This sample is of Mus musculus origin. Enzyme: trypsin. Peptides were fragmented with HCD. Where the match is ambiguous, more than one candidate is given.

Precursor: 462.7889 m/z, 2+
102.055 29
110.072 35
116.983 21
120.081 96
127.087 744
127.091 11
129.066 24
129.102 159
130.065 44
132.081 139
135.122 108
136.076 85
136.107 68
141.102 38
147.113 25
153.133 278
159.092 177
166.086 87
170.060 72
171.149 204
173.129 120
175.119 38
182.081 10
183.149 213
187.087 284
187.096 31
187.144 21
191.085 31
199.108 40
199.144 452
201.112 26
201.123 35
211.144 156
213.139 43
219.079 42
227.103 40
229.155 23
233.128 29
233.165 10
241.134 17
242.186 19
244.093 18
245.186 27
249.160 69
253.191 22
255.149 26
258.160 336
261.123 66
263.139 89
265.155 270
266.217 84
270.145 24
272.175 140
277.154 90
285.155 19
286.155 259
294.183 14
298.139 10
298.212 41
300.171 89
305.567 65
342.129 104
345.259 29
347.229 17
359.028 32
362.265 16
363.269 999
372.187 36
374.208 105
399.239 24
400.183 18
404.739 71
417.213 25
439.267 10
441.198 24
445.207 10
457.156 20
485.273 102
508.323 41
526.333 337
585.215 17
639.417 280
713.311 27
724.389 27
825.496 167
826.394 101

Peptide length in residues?
A total of 7 residues.

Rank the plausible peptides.
VWIYPIK[+6.0201] 90%

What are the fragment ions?
- y1-H2O, 135.122
- Imm-Y, 136.076
- y1-NH3, 136.107
- y1, 153.133
- Imm-W, 159.092
- a2, 258.160
- y2, 266.217
- b2, 286.155
- y3-H2O, 345.259
- y3, 363.269
- internal IYP, 374.208
- b3, 399.239
- y6-NH3++, 404.739
- y4-H2O, 508.323
- y4, 526.333
- y5, 639.417
- y6, 825.496

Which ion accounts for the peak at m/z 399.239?
At m/z 399.239: b3, corresponding to the first 3 residues (VWI), charge 1+.

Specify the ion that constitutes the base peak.
Peak at m/z 363.269, assigned y3: the last 3 residues (PIK), charge 1+.

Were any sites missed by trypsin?
Count: 0.

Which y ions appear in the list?
y1, y2, y3, y4, y5 and y6.